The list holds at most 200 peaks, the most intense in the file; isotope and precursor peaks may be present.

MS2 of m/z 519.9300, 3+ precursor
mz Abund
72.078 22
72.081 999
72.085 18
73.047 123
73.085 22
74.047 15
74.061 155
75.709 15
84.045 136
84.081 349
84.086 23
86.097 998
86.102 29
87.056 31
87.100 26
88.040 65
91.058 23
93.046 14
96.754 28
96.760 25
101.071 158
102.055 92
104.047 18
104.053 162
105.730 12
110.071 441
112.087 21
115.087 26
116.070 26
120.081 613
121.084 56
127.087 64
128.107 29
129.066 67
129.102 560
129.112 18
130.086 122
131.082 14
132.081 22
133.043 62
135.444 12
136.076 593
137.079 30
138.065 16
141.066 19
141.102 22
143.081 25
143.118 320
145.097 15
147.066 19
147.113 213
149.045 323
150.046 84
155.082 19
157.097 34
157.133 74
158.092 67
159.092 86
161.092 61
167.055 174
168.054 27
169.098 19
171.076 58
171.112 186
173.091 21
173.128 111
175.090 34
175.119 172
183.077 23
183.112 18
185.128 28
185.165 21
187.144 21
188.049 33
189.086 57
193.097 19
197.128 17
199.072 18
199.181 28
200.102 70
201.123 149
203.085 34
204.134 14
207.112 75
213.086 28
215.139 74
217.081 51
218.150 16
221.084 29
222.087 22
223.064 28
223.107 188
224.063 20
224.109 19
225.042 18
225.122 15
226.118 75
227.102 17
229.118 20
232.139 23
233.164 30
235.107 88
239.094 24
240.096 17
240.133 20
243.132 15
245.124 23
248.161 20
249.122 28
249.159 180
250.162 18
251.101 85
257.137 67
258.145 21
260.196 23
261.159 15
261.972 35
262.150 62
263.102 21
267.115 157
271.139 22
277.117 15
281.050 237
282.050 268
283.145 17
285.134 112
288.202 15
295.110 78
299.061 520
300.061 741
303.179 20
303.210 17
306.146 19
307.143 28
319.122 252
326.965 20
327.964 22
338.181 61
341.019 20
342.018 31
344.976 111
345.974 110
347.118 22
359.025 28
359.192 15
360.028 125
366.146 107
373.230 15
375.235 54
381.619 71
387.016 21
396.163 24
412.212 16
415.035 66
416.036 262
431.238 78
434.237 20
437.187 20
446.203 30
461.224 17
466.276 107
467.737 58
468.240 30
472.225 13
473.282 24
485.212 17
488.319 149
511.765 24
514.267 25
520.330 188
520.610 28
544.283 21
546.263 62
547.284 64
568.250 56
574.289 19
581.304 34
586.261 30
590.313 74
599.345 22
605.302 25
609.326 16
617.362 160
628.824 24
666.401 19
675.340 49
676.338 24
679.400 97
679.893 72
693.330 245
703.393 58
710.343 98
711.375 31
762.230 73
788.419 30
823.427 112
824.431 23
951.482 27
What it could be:
1. VAMYAAQLEDYRK, probability 99%
Modifications: none; Calculated mass: 1556.7657 Da; Explained intensity: 36%; Backbone bonds with an ion: 10 of 12; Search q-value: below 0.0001; From protein: Alpha-soluble NSF attachment protein (TRIADDRAFT_32131, B3SAL0); Position in protein: 169-181; Neutral mass: 1556.768 Da; Stretches of unproven order: V1-A2, M3-Y4
Peak identities: 72.081 is imm V, 73.085 is imm V 13C, 74.061 is y1++, 84.045 is imm E-H2O, 84.081 is imm K-NH3, 86.097 is imm L/I, 87.100 is imm L/I 13C, 88.040 is imm D, 101.071 is imm Q, 102.055 is imm E, 104.053 is imm M, 112.087 is imm R-NH3, 129.102 is y1-H2O, 129.112 is imm R, 130.086 is y1-NH3, 136.076 is imm Y, 137.079 is imm Y 13C, 143.118 is a2, 147.113 is y1, 171.112 is b2, 271.139 is int AAQ, 303.210 is y2, 306.146 is int YAA, 366.146 is int AMY, 437.187 is int AMYA, 466.276 is y3, 467.737 is y7-NH3++, 468.240 is y7-NH3++ 13C, 511.765 is y8++, 547.284 is y9++, 581.304 is y4, 710.343 is y5, 823.427 is y6, 824.431 is y6 13C, 951.482 is y7
Probably mixed in: HFEATLDKELISR [z=3] - 175.119 is y1, 262.150 is y2, 285.134 is b2, 375.235 is y3, 485.212 is b4, 488.319 is y4, 586.261 is b5, 617.362 is y5

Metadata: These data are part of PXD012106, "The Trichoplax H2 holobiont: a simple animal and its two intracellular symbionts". The sample comes from Trichoplax sp. H2. Sample details: material: whole animals. Proteins were cut into peptides with trypsin. Instrument: Q Exactive; fragmentation: HCD.